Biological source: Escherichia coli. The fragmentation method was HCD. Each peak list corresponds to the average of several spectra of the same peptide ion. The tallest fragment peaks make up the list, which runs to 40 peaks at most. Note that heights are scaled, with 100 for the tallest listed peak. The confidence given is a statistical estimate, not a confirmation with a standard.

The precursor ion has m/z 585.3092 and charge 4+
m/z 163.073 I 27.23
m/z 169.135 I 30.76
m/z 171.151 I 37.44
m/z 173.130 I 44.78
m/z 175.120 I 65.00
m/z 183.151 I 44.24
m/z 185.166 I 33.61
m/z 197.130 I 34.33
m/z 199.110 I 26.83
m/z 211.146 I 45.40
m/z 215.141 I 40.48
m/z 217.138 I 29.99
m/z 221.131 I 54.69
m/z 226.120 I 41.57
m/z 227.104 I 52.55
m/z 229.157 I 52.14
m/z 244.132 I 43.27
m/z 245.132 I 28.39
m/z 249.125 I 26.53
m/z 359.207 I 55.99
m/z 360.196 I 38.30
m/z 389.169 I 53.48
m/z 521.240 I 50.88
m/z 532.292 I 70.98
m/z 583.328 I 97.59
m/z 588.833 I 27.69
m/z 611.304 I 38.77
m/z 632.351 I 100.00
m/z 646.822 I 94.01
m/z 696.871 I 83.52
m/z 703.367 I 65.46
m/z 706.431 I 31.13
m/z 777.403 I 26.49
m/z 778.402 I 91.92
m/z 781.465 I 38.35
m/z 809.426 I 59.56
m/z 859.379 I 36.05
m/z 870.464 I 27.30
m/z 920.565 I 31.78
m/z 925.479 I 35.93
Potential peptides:
* ASNAAAIALYESLGFNEATIRR: good
Mods: none | Monoisotopic mass: 2337.2077 Da | Share of listed intensity explained: 24% | Bond coverage: 7 of 21 | Organism: Escherichia coli | Order taken from the database: A1-I7, A8-L9, G14-R21
Peak annotations: 175.120 [y1] | 532.292 [y9++] | 588.833 [y10++] | 632.351 [y11++] | 696.871 [y12++] | 778.402 [y13++] | 870.464 [y15++]